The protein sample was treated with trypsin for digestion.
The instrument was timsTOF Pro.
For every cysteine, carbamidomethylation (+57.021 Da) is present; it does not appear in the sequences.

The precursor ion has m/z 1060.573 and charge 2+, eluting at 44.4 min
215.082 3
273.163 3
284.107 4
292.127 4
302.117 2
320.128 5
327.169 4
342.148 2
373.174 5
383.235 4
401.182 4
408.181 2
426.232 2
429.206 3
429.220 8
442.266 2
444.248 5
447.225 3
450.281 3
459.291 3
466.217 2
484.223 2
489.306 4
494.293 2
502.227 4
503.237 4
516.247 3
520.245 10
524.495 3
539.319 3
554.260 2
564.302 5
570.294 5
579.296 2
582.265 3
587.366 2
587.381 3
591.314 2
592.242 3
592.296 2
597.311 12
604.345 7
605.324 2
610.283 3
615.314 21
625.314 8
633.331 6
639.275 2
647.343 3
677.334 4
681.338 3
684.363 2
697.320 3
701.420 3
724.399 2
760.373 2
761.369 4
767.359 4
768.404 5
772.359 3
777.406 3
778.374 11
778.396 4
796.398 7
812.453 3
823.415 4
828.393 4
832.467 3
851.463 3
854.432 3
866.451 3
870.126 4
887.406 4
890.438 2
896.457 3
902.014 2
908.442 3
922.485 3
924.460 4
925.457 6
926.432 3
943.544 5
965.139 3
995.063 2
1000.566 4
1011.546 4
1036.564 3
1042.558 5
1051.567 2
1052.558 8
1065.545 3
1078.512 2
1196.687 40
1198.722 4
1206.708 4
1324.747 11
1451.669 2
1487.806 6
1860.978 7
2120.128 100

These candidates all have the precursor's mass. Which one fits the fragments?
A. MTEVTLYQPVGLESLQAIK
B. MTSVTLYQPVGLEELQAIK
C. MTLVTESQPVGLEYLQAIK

MTSVTLYQPVGLEELQAIK, labeled B.

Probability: 0.99
Fragment assignments: y4 459.291 | y6 701.420 | y8 943.544 | y9 1000.566 | y11 1196.687 | y12 1324.747 | y13 1487.806 | y15^2+ 851.463 | y18^2+ 995.063 | b3 320.128 | b5 520.245 | b6 633.331 | b7 796.398 | b8 924.460 | b17 1860.978 | y4-NH3 442.266 | y7-H2O 812.453 | b2-H2O 215.082 | b3-H2O 302.117 | b4-H2O 401.182 | b5-H2O 502.227 | b6-H2O 615.314 | b7-H2O 778.374 | a3 292.127 | a8 896.457 | parent-H2O^2+ 1051.567 | parent 2120.128